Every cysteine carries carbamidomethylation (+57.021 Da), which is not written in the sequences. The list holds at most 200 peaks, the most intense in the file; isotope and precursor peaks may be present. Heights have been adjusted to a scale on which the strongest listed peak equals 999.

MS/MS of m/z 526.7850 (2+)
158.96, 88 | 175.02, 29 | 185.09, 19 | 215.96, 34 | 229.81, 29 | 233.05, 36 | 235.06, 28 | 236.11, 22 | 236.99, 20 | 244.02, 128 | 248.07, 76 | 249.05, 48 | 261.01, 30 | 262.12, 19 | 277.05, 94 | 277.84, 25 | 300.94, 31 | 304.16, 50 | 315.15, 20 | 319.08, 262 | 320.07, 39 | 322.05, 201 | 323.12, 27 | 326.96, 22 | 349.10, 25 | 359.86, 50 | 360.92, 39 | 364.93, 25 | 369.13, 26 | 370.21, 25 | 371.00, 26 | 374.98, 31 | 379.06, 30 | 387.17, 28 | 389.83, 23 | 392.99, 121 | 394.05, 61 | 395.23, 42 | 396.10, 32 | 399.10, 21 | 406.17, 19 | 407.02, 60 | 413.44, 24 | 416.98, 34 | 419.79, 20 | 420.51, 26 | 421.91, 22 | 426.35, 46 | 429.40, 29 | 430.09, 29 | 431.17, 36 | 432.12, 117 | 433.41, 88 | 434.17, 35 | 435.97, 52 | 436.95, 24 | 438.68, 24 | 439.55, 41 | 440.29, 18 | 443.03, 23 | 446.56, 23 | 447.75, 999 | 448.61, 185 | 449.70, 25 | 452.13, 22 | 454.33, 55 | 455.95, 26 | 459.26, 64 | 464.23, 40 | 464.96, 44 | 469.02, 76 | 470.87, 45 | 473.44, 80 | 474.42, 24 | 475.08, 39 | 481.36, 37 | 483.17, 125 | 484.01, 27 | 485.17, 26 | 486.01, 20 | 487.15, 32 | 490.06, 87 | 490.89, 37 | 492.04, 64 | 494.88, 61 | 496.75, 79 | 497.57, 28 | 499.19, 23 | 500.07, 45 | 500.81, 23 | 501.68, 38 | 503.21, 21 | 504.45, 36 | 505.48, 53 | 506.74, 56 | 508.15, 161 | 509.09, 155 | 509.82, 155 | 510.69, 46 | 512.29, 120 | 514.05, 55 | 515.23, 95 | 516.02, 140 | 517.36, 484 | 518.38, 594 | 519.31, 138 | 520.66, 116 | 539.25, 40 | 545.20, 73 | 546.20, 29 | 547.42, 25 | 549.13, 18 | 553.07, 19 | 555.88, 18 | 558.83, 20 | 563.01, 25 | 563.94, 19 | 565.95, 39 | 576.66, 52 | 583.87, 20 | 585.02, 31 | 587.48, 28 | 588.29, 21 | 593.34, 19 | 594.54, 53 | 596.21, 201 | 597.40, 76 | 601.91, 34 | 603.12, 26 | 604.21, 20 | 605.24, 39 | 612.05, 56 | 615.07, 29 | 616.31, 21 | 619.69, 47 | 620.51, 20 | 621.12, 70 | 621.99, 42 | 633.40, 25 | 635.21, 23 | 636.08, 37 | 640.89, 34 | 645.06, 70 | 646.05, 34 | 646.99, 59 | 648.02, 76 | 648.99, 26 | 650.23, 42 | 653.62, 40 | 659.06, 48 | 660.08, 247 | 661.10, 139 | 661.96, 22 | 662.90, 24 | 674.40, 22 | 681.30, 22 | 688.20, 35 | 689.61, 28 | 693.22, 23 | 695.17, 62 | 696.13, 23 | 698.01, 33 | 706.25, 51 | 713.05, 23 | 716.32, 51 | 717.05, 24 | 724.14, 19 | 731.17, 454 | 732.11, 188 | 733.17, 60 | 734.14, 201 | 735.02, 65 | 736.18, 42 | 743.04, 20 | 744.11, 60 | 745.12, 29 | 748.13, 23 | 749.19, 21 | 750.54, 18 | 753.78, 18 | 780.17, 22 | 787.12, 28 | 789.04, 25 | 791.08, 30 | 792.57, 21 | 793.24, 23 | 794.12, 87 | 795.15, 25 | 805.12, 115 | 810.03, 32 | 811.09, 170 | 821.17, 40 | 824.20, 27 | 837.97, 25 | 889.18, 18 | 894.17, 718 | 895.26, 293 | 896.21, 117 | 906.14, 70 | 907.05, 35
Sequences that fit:
1. SAYADLIATK, probability 99%
Modified residues: none | Elemental formula: C47H77N11O16 | Error: +0.4 ppm | Explained intensity: 39% | Backbone bonds with an ion: 8 of 9 | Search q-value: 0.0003 | Measured neutral mass: 1051.555 Da | Order taken from the database: T9-K10
Fragment matches: 319.08 y3 +ATK, 432.12 y4 +I, 660.08 y6 +DL, 731.17 y7 +A, 894.17 y8 +Y, 447.75 y8^2, 483.17 y9^2 +A, 158.96 b2 +SA, 322.05 b3 +Y, 392.99 b4 +A, 508.15 b5 +D, 621.12 b6 +L, 734.14 b7 +I, 805.12 b8 +A, 490.06 b5-H2O, 517.36 p-H2O^2, 490.89 b5-H2O isotope, 661.10 y6 isotope, 732.11 y7 isotope, 735.02 b7 isotope, 895.26 y8 isotope

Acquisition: The sample was digested using trypsin. Fragmentation: CID. Fragments were measured at unit resolution, so match them within 0.5 m/z.